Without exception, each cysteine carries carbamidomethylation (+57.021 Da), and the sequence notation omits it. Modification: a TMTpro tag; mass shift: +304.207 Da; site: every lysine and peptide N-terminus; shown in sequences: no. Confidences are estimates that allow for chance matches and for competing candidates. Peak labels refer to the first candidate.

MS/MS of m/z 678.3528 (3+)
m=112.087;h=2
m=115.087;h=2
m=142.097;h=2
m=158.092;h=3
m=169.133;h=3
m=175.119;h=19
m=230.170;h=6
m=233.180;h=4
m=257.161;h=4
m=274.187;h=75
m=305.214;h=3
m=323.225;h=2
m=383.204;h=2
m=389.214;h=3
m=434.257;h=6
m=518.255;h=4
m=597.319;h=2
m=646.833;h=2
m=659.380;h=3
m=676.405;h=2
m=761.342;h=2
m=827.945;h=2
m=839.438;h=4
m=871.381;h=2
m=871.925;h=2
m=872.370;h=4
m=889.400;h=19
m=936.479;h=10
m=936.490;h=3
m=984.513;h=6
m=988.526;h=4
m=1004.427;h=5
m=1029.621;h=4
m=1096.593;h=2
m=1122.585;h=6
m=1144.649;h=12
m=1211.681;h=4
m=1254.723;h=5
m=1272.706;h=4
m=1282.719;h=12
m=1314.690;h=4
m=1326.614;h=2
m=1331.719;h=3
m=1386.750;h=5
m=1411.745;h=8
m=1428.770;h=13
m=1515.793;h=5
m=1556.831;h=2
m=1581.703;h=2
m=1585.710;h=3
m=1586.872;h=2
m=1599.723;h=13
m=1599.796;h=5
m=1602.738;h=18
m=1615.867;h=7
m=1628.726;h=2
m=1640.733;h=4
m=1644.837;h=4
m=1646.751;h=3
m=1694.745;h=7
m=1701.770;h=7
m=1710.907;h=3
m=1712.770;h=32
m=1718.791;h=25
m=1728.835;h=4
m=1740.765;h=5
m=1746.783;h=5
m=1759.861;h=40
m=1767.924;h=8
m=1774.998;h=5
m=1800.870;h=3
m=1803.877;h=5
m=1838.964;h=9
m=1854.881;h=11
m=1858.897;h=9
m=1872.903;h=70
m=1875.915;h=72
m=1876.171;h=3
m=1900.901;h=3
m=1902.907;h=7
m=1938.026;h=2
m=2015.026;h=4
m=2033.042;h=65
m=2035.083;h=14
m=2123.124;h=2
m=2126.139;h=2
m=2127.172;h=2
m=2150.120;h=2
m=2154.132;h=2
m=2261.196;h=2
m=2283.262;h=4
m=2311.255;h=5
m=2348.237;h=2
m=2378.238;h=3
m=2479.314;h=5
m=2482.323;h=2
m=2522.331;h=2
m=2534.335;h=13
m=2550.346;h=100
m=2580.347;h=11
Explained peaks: 175.119: y1; 274.187: y2; 389.214: y3; 518.255: y4; 761.342: y6; 889.400: y7; 1004.427: y8; 1599.796: y10; 434.257: b1; 597.319: b2; 1029.621: b3; 1144.649: b4; 1272.706: b5; 1386.750: b6; 1515.793: b7; 1644.837: b8; 1759.861: b9; 158.092: y1-NH3; 257.161: y2-NH3; 872.370: y7-NH3; 871.925: b9-NH3++; 2033.042: prec; 112.087: R-NH3 immonium; 305.214: cleaved tag
Candidate peptides:
#1 EYKDQNEEDVR - high, 99%
Molecular formula: C74[13C]14H139N19[15N]4O31
Theoretical neutral mass: 2032.0358 Da
Bond coverage: 10 of 10
From protein: Cathepsin S (Ctss, A0ABK0LWY8)
Location: 47-57

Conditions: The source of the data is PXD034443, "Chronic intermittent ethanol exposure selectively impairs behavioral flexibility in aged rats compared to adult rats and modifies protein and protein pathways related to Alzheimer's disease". Sample: Rattus norvegicus. The sample: material: hippocampus; time: aged (70 weeks old at start); tmt mix: ethanol gavage and water gavage rats; fraction: 13. Protease: trypsin. Acquired on Q Exactive HF.